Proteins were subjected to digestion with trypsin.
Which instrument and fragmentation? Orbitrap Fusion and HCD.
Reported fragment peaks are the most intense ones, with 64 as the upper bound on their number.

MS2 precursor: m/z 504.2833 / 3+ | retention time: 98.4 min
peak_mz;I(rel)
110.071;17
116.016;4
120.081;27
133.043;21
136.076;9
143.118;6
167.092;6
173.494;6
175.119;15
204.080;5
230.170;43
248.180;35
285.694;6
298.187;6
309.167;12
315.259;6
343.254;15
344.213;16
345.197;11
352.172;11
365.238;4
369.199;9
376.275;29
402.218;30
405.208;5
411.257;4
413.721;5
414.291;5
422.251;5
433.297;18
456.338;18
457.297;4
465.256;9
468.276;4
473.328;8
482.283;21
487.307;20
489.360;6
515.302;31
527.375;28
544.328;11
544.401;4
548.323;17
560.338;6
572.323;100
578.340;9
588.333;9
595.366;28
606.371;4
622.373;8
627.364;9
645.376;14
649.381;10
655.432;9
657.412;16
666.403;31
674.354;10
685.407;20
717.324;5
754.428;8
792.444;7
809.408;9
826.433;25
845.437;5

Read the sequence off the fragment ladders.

The precursor is at m/z 504.2833, its charge is 3+, and its neutral mass is 1509.828 Da.

y series, C-terminal residue first, counted from water plus a proton (19.018):
y1 175.119: +156.101 = R
y2 369.199: +194.080 = H(+57.02)
y3 482.283: +113.084 = L/I
y4 595.366: +113.083 = L/I
y5 666.403: +71.037 = A
y6 826.433: +160.030 = C(+57.02)
Gap from the last y ion to MH+: 684.40 = a stretch of undetermined residues

Stepping through the b ions from the N-terminus, beginning from a proton (1.007):
b1 345.197: +344.190 = D with the terminal +229.16
b2 402.218: +57.021 = G
b3 515.302: +113.084 = L/I
b4 572.323: +57.021 = G
b5 685.407: +113.084 = L/I
b6 845.437: +160.030 = C(+57.02)

(tmt)-DGLGLC(cam)ALIH(cam)R is the matched peptide, and its calculated mass is 1509.829 Da. These steps cannot tell L from I.

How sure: fairly confident, 90%
What each peak is: 175.12 (y_1); 369.20 (y_2); 482.28 (y_3); 595.37 (y_4); 298.19 (y_4^2); 666.40 (y_5); 826.43 (y_6); 413.72 (y_6^2); 345.20 (b_1); 402.22 (b_2); 515.30 (b_3); 572.32 (b_4); 685.41 (b_5); 845.44 (b_6); 352.17 (y_2-NH3); 465.26 (y_3-NH3); 578.34 (y_4-NH3); 649.38 (y_5-NH3); 809.41 (y_6-NH3); 405.21 (y_6-NH3^2); 487.31 (a_3); 544.33 (a_4); 657.41 (a_5); 110.07 (H immonium); 133.04 (C(cam) immonium); 230.17 (intact tag)